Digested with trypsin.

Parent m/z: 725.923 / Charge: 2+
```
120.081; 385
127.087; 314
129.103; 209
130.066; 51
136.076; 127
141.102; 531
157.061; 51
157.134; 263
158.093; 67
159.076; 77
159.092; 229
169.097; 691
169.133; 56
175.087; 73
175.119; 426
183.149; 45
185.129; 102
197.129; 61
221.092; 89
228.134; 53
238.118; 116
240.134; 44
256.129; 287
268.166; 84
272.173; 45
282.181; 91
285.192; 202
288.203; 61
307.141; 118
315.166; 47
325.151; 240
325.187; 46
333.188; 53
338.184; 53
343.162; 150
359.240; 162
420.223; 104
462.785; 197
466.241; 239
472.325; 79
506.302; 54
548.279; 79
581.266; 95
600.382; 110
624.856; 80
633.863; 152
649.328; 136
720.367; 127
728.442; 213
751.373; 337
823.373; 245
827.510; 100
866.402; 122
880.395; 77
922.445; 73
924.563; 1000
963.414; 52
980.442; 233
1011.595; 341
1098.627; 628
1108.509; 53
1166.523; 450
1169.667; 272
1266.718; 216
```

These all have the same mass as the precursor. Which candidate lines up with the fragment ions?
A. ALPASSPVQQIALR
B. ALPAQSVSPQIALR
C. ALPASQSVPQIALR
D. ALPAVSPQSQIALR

Candidate A, ALPASSPVQQIALR. Matches (b and y ions) = 17 for A, 11 for B, 13 for C and 11 for D.

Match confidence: 99%
Marked peaks: [(157.13, "a2"), (158.09, "y1-17"), (175.12, "y1"), (185.13, "b2"), (238.12, "internal PAS-18"), (256.13, "internal PAS"), (282.18, "b3"), (288.20, "y2"), (325.19, "internal PVQ"), (343.16, "internal PASS"), (359.24, "y3"), (462.79, "y8^2"), (472.33, "y4"), (506.30, "y9^2"), (600.38, "y5"), (624.86, "y12-18^2"), (633.86, "y12^2"), (728.44, "y6"), (827.51, "y7"), (924.56, "y8"), (1011.60, "y9"), (1098.63, "y10"), (1169.67, "y11"), (1266.72, "y12")]